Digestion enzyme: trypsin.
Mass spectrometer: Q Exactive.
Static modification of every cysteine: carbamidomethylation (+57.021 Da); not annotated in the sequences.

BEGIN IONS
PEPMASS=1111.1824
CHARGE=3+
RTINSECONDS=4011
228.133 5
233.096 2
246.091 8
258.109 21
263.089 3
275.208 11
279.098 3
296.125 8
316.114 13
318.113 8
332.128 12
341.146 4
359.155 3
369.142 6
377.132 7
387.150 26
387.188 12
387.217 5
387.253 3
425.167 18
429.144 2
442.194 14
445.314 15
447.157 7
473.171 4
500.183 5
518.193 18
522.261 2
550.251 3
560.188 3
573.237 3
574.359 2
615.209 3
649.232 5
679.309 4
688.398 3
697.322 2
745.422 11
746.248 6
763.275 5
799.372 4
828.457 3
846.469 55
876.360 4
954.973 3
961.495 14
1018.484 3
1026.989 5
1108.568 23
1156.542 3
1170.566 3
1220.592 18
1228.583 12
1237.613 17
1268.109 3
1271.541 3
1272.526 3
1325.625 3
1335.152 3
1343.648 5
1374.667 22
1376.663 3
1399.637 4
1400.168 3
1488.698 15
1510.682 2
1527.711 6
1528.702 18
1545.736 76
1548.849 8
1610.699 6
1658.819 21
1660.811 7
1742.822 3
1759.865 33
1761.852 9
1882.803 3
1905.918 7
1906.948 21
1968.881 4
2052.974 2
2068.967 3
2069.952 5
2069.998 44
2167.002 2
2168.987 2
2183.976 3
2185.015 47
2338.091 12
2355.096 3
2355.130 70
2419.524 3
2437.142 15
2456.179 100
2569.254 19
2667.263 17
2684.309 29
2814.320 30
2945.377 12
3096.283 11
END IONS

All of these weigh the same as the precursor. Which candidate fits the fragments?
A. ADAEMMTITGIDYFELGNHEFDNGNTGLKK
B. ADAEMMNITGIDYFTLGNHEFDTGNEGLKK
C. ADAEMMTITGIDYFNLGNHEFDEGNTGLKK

Best fit: B
b and y ions with a match: 8 for A, 29 for B and 16 for C.

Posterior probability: 0.99
Identified fragments:
mz,ion
228.13,int. NI
246.09,int. MN
258.11,b3
263.09,int. MM
275.21,y2
279.10,int. DY
316.11,int. DAE
332.13,int. AEM
359.16,a4
369.14,b4-H2O
377.13,int. MMN
387.15,b4
387.19,int. TGID
445.31,y4
447.16,int. DAEM
500.18,b5-H2O
518.19,b5
574.36,y5
649.23,b6
688.40,y6
745.42,y7
746.25,b7-NH3
763.28,b7
828.46,y8-H2O
846.47,y8
876.36,b8
961.50,y9
1026.99,y18-NH3²⁺
1108.57,y10
1220.59,y11-NH3
1228.58,y22²⁺
1237.61,y11
1374.67,y12
1488.70,y13
1527.71,y14-H2O
1528.70,y14-NH3
1545.74,y14
1658.82,y15
1742.82,y16-NH3
1759.87,y16
1906.95,y17
2052.97,y18-NH3
2070.00,y18
2167.00,y19-H2O
2185.02,y19
2338.09,y21-NH3
2355.13,y21
2456.18,y22
2569.25,y23
2814.32,y25
2945.38,y26